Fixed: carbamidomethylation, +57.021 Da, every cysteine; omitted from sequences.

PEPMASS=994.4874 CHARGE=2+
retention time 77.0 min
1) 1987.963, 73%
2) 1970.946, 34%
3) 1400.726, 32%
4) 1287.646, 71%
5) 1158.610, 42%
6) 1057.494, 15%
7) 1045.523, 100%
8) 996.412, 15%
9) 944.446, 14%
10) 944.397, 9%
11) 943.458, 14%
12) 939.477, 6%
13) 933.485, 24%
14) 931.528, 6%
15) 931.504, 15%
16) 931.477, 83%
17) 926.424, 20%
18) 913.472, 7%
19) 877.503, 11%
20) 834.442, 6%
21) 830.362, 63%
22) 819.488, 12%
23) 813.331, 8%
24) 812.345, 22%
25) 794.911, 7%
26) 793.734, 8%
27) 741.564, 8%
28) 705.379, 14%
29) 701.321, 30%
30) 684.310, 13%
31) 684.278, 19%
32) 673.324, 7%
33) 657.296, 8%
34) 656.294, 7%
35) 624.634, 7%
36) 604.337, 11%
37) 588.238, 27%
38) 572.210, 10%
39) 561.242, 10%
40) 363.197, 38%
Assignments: y3 at 363.197, b5 at 588.238, y6 at 604.337, a6 at 673.324, b6 at 701.321, y7 at 705.379, b7-H2O at 812.345, b7-NH3 at 813.331, b7 at 830.362, y9-H2O at 913.472, b8-NH3 at 926.424, y9 at 931.477, b8 at 943.458, y10 at 1045.523, b9 at 1057.494, y11 at 1158.610, y12 at 1287.646, y13 at 1400.726, prec at 1987.963
Matches: {"DTANWLEINPETGAISTR": "99%"}
Precursor error: -2.2 ppm
Share of listed intensity explained: 73%
Protein: Cadherin-1 (CDH1, Q6R8F2)
Protein positions: 528-545
Species: Bos taurus
Order not fixed by the main ion series: D1-W5, P10-E11, G13-I15, S16-R18

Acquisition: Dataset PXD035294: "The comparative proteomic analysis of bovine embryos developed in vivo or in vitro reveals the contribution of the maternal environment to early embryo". The material is from Bos taurus. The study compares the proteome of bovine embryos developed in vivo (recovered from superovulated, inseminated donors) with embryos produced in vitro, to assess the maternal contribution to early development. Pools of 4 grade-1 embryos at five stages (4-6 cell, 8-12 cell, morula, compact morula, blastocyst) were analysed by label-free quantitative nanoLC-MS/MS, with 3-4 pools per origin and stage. Proteolysis: trypsin. Spectra from timsTOF.